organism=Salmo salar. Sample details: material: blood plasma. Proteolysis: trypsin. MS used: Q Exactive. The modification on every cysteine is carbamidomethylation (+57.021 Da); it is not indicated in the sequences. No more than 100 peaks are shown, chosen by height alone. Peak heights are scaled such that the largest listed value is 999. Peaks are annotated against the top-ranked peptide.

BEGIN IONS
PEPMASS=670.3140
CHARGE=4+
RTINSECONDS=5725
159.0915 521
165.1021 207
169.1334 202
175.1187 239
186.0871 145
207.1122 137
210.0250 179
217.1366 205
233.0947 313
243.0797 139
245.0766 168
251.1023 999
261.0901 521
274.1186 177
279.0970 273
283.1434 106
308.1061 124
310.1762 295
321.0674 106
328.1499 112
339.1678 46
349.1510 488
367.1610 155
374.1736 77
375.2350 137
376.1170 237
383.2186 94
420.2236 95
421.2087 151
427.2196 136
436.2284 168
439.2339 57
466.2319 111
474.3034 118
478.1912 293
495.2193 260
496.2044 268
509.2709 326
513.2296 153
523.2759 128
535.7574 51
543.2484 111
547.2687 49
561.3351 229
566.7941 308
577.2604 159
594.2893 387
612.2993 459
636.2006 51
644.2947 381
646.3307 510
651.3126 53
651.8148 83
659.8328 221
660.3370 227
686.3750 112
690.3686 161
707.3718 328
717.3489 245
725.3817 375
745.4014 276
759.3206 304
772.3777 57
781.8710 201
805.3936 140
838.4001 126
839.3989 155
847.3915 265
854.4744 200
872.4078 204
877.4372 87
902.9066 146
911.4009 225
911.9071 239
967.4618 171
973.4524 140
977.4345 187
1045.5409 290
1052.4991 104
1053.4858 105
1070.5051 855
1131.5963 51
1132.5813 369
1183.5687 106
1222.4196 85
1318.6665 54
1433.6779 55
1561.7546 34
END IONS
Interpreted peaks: y2+ 310.18, y4+ 509.27, y5+ 646.33, y6+ 745.40, y9+ 1045.54, y9++ 523.28, y10+ 1132.58, y10++ 566.79, y11+ 1318.67, y11++ 659.83, y12+ 1433.68, y12++ 717.35, y13++ 781.87, y14++ 847.39, y16++ 977.43, b2+ 186.09, b3+ 283.14, b5+ 513.23, b6+ 612.30, b7+ 725.38, y3-H2O+ 420.22, y3-NH3+ 421.21, y11-NH3++ 651.31, y15-H2O++ 902.91, b4-NH3+ 367.16, b5-H2O+ 495.22, b5-NH3+ 496.20, b6-H2O+ 594.29, b7-H2O+ 707.37, b8-H2O+ 838.40, b8-NH3+ 839.40, b9-H2O+ 967.46, ME-CO internal 233.09, ME-H2O internal 243.08, ED internal 245.08, ME internal 261.09, WS internal 274.12, PTE internal 328.15, LME internal 374.17, MED internal 376.12, PTEV internal 427.22, VHAQ internal 436.23, immonium W 159.09, y11-NH3++ iso1 651.81, y11++ iso1 660.34
Assignment: QGPTEVLMEMEDWSGN(+0.98)KVHAQYK 95%
Formula: C116H176N30O39S2; Calculated mass: 2677.2152 Da; Explained intensity: 55%; Bond coverage: 15 of 22; Precursor neutral mass: 2677.227 Da; Residues the ladder does not order: Q1-G2, T4-E5, M8-E9, G15-K17, A20-Q21, Y22-K23